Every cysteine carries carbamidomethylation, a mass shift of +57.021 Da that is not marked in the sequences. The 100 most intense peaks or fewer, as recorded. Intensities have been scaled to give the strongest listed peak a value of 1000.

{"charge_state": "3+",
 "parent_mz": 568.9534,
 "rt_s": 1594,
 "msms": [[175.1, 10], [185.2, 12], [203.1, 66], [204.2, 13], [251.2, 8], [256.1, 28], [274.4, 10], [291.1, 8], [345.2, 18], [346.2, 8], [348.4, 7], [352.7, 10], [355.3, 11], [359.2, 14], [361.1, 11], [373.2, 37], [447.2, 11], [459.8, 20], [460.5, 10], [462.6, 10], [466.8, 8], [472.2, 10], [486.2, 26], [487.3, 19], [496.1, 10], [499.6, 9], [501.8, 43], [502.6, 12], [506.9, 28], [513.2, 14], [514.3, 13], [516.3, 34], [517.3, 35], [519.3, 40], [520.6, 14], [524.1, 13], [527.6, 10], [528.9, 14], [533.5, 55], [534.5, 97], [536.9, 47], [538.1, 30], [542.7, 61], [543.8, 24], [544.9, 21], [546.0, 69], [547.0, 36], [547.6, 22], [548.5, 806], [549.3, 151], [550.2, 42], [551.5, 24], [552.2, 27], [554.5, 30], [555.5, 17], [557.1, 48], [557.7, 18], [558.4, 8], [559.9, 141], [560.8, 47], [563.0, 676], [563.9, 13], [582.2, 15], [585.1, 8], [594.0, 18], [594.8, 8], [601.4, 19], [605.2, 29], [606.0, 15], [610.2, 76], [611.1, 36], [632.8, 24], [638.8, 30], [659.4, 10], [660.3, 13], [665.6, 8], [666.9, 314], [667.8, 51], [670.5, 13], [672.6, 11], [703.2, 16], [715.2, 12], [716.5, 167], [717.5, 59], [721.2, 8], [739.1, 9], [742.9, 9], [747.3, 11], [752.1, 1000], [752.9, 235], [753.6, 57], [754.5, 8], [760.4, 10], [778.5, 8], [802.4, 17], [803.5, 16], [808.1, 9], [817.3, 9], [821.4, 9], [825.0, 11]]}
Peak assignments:
519.3	y5
517.3	y9++
546.0	y10++
666.9	y12++
716.5	y13++
752.1	y14++
203.1	b2
373.2	b4
486.2	b5
256.1	b3-H2O
563.0	precursor-H2O+++
Best candidate: TTAVLEGDHYVLN[Deamidated]GSK (95%)
Formula: C74H117N19O27
Calculated monoisotopic mass: 1703.8366 Da
Share of listed intensity explained: 44%
Cleavages seen: 7 of 15
Residues the ladder does not order: D8-V11, L12-K16

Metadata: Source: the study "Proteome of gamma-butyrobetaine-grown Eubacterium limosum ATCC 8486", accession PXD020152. The sample originates from Eubacterium limosum. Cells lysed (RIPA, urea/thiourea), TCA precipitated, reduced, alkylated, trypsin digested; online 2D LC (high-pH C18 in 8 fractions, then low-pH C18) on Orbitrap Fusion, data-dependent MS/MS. Conditions of this sample: strain: ATCC 8486; genome: CP019962.1; material: cells; treatment: gamma-butyrobetaine as growth substrate; dose: 50 mM; medium: defined anaerobic low salt medium. Enzyme used for proteolysis: trypsin. Data acquired on Orbitrap Fusion. Low-resolution MS/MS; allow 0.5 m/z on fragment masses.